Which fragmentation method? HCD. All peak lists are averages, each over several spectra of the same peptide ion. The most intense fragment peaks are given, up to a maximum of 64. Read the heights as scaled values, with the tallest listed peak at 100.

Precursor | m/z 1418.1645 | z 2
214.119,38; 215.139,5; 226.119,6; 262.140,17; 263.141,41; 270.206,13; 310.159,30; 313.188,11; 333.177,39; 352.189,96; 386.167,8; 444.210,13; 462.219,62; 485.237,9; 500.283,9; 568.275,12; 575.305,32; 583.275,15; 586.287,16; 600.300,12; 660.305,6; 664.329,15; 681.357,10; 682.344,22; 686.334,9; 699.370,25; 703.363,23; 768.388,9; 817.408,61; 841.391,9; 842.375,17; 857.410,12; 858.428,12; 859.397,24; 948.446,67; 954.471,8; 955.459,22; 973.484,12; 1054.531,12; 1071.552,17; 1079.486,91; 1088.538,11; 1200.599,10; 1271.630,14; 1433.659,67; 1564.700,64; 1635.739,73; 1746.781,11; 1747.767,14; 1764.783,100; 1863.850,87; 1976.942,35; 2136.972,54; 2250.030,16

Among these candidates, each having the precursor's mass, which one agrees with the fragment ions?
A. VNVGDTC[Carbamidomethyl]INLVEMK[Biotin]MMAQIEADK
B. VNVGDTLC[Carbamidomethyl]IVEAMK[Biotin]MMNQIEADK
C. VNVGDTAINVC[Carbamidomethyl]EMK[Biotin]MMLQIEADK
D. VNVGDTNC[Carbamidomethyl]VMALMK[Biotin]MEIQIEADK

Pick B, VNVGDTLC[Carbamidomethyl]IVEAMK[Biotin]MMNQIEADK. For the b and y ions, the match counts are 12 for A, 25 for B, 10 for C and 10 for D.

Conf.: firm
Marked peaks: y2 at 262.14; y3 at 333.18; y4 at 462.22; y5 at 575.31; y6 at 703.36; y7 at 817.41; y8 at 948.45; y9 at 1079.49; y10 at 1433.66; y11 at 1564.70; y12 at 1635.74; y13 at 1764.78; y14 at 1863.85; y15 at 1976.94; y16 at 2136.97; y17 at 2250.03; b2 at 214.12; b3 at 313.19; b5 at 485.24; b6 at 586.29; b7 at 699.37; b8 at 859.40; b10 at 1071.55; b11 at 1200.60; b12 at 1271.63; y4-H2O at 444.21; y6-NH3 at 686.33; y13-H2O at 1746.78; y13-NH3 at 1747.77; b6-H2O at 568.28; b7-H2O at 681.36; b7-NH3 at 682.34; b8-H2O at 841.39; b8-NH3 at 842.38; b9-H2O at 954.47; b9-NH3 at 955.46; b10-NH3 at 1054.53; int TL at 215.14; int NVGD at 386.17